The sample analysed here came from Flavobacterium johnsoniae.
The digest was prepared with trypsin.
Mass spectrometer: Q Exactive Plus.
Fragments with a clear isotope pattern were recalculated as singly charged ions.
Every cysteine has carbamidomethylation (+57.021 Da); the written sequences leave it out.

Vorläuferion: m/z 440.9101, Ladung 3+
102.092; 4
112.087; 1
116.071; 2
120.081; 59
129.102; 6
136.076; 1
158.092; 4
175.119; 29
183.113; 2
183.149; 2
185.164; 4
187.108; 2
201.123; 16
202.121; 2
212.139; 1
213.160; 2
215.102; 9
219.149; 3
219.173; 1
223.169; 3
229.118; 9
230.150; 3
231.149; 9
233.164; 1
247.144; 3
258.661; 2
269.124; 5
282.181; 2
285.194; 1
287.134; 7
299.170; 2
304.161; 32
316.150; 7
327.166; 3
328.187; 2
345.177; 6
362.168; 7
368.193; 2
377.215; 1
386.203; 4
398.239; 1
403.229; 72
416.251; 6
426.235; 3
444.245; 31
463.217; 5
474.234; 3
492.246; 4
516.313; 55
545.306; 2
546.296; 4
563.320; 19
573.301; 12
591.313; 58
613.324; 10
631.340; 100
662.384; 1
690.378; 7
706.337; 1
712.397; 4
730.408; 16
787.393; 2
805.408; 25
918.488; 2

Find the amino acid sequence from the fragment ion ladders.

Precursor (3+) at m/z 440.9101: neutral mass 1319.708 Da.

Reading the y ions from the C-terminus, with water plus a proton (19.018) as the start:
y1 175.119: +156.101 = R
y2 304.161: +129.042 = E
y3 403.229: +99.068 = V
y4 516.313: +113.084 = L/I
y5 631.340: +115.027 = D
y6 730.408: +99.068 = V
From the last y ion to the whole peptide (MH+): 590.31 = a stretch of undetermined residues

b series, N-terminal residue first, counted from a proton (1.007):
b2 230.150: +229.143 = maybe K + T; order not shown
b3 345.177: +115.027 = D
b4 444.245: +99.068 = V
b5 591.313: +147.068 = F
b6 690.378: +99.065 = V
b7 805.408: +115.030 = D
b8 918.488: +113.080 = L/I
MH+ less water exceeds the last b ion by 384.22, corresponding to a stretch of undetermined residues

Reading, N- to C-terminus: <229.143>DVFVDLVER (unresolved stretches are given as masses). Read L as L or I.

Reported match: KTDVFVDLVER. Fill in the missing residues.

229.143 Da is KT, whose residues add up to 229.143.
Whole peptide: calculated 1319.709 Da, measured 1319.708.

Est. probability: 0.99
What each peak is: 112.087 -> imm. R-NH3 | 120.081 -> imm. F | 158.092 -> y1-NH3 | 175.119 -> y1 | 185.164 -> internal LV-CO | 187.108 -> internal DV-CO | 201.123 -> internal DL-CO | 202.121 -> y3 2+ | 212.139 -> b2-H2O | 213.160 -> internal LV | 215.102 -> internal DV | 219.149 -> internal VF-CO | 229.118 -> internal DL | 230.150 -> b2 | 247.144 -> internal VF | 258.661 -> y4 2+ | 287.134 -> y2-NH3 | 304.161 -> y2 | 316.150 -> internal TDV | 327.166 -> b3-H2O | 328.187 -> internal VDL | 345.177 -> b3 | 362.168 -> internal DVF | 386.203 -> y3-NH3 | 403.229 -> y3 | 416.251 -> a4 | 426.235 -> b4-H2O | 444.245 -> b4 | 463.217 -> internal TDVF | 516.313 -> y4 | 563.320 -> a5 | 573.301 -> b5-H2O | 591.313 -> b5 | 613.324 -> y5-H2O | 631.340 -> y5 | 662.384 -> a6 | 690.378 -> b6 | 712.397 -> y6-H2O | 730.408 -> y6 | 787.393 -> b7-H2O | 805.408 -> b7 | 918.488 -> b8